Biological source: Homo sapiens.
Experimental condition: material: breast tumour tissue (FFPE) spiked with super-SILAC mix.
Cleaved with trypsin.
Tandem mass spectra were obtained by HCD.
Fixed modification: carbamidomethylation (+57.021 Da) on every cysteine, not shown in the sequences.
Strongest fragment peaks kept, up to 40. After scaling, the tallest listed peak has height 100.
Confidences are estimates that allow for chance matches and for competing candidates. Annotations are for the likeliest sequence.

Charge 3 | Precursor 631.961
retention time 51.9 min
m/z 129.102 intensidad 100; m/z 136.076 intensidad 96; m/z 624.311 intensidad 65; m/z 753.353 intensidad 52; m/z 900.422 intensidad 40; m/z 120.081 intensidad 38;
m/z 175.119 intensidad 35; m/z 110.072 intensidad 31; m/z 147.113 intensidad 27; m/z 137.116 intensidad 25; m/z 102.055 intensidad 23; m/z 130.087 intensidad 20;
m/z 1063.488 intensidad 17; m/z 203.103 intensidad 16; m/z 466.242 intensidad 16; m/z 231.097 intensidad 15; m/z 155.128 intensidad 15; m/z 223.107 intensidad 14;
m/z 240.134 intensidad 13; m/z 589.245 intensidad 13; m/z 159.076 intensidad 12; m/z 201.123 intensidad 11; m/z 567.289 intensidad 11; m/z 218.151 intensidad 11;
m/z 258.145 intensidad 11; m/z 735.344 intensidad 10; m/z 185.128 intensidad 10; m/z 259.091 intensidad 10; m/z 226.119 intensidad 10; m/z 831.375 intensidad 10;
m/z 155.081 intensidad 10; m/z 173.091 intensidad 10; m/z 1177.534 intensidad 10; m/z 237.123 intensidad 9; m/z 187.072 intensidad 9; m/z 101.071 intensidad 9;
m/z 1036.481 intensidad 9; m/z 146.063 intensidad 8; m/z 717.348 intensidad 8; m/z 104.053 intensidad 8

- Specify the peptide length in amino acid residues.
  Residues: 16.

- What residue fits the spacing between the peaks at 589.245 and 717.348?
  The interval measures 128.103 and matches lysine (K), residue mass 128.095.

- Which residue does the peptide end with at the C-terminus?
  R, that is, arginine.

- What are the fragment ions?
  - y1, 175.119
- y4, 466.242
- y5, 567.289
- y6, 624.311
- y7, 753.353
- y8, 900.422
- y9, 1063.488
- y10, 1177.534
- b2, 258.145
- b5, 589.245
- b6, 717.348
- y7-H2O, 735.344
- b2-H2O, 240.134
- internal GT, 159.076
- internal EG, 187.072
- internal EE-CO, 231.097
- internal EE, 259.091
- E immonium, 102.055
- F immonium, 120.081
- Y immonium, 136.076

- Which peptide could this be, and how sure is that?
  KEESDKNYFEGTGYAR
Certainty: almost certain

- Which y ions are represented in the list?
  y1, y4, y5, y6, y7, y8, y9 and y10.